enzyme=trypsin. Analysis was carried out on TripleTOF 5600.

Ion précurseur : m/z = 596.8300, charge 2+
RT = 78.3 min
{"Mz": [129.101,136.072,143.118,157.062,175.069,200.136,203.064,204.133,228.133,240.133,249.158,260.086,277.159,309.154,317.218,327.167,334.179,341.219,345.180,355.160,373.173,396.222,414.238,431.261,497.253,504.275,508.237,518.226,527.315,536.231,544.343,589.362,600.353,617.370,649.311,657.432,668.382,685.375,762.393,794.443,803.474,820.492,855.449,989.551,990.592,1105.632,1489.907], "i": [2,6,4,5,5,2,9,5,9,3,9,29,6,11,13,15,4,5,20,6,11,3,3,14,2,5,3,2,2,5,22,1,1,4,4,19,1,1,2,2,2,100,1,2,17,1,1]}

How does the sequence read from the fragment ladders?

Precursor m/z 596.8300 at 2+ works out to 1191.645 Da neutral mass.

In the y series, reading runs from the C-terminus and begins at water plus a proton (19.018):
y2 204.133: +185.115 = a gap consistent with G + K
y3 317.218: +113.085 = L/I
y4 431.261: +114.043 = N
y5 544.343: +113.082 = L/I
y6 657.432: +113.089 = L/I
y7 820.492: +163.060 = Y
y9 990.592: +170.100 = a gap consistent with A + V, or G + L/I
y10 1105.632: +115.040 = D
Last y -> MH+ (whole peptide): 87.02 = S

b series (read from the N-terminus; start 1.007, a proton):
b2 203.064: +202.057 = a gap consistent with D + S
b3 260.086: +57.022 = G
b4 373.173: +113.087 = L/I
b5 536.231: +163.058 = Y
b6 649.311: +113.080 = L/I
b7 762.393: +113.082 = L/I

Result: SDGLYLLNL{185.115}, incomplete where a mass is shown. Mass does not tell L from I, so L stands for either.

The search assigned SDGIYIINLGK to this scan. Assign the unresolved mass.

185.115 Da is GK, whose residues add up to 185.116.
Its calculated mass is 1191.650 Da, and the precursor gives 1191.645.

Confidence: almost certain
What each peak is:
129.101  y1-H2O
175.069  a2
203.064  b2
204.133  y2
228.133  int. IN
260.086  b3
317.218  y3
341.219  int. IIN
355.160  b4-H2O
373.173  b4
414.238  y4-NH3
431.261  y4
504.275  int. YIIN
508.237  a5
518.226  b5-H2O
527.315  y5-NH3
536.231  b5
544.343  y5
649.311  b6
657.432  y6
762.393  b7
803.474  y7-NH3
820.492  y7
990.592  y9
1105.632  y10